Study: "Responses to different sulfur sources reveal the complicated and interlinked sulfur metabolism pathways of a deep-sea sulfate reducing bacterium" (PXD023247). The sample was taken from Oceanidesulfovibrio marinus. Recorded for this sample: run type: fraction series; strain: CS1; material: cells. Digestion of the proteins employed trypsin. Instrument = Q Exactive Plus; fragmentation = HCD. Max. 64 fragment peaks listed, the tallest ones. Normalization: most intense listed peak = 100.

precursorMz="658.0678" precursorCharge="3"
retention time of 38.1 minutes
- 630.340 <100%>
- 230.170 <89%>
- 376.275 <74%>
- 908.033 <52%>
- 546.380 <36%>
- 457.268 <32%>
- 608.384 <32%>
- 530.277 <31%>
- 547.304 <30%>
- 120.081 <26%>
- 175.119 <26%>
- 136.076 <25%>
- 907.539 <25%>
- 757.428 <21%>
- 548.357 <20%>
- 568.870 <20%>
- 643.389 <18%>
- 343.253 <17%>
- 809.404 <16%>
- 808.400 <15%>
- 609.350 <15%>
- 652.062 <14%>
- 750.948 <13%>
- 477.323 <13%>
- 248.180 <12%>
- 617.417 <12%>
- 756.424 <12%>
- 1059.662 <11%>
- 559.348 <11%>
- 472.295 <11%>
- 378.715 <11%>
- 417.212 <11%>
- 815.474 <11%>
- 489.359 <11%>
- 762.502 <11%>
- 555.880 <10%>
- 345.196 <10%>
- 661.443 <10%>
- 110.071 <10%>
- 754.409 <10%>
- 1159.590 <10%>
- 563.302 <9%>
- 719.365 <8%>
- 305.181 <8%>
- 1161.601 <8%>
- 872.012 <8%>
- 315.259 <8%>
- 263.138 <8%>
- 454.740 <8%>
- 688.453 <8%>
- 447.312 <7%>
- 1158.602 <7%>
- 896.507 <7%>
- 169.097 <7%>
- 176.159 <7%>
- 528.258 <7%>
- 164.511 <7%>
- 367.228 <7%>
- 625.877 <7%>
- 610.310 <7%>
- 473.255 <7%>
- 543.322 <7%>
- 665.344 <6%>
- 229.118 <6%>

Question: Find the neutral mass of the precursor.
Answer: 1971.182 Da [(m/z − 1.00728) × 3].

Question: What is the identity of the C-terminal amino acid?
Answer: The residue is lysine (K).

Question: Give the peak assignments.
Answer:
ion	m/z
intact tag	230.170
a1	315.259
b1	343.253
y1	376.275
b6 2+	457.268
b2	472.295
y2	477.323
y3	548.357
y9 2+	608.384
parent-H2O 3+	652.062
y4	661.443
y12 2+	750.948
b5	757.428
y13 2+	815.474
b6-NH3	896.507
y8	1059.662

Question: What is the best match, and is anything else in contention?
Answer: (tmt)-LEGIDRPSITIATK(tmt) 0.99